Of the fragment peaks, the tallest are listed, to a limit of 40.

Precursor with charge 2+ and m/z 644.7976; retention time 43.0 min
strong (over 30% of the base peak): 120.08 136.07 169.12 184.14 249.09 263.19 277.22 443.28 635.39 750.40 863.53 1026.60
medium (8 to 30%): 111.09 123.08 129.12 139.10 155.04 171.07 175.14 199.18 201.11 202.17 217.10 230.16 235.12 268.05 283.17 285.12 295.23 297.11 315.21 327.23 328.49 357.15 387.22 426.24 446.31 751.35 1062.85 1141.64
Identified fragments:
| m/z | ion |
|---|---|
| 750.40 | y6 |
| 136.07 | imm(Y) |
| 635.39 | y5 |
| 863.53 | y7 |
| 1026.60 | y8 |
| 263.19 | b2 |
| 175.14 | y1 |
| 426.24 | b3 |
| 751.35 | y6 M+1 |
| 235.12 | a2 |
| 1141.64 | y9 |
Proposed sequence: FDYIDSMLER (99%)
Molecular formula: C57H85N13O19S
Monoisotopic mass: 1287.5805 Da
Backbone bonds with an ion: 6 of 9
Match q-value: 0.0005
Protein: PTS system mannitol-specific EIICBA component (mtlA, P57635)
Location: 523-532
Observed mass: 1287.581 Da
Residues the ladder does not order: S6-E9

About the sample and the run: Derived from Buchnera aphidicola str. APS (Acyrthosiphon pisum). Experimental condition: strain: APS (symbiont of Acyrthosiphon pisum); material: Buchnera cells isolated from pea aphids; host: Acyrthosiphon pisum line LSR1, 4th instar. Enzymatic digestion was performed using trypsin. Measured on Orbitrap Fusion. Expect fragment mass errors of up to 0.5 m/z.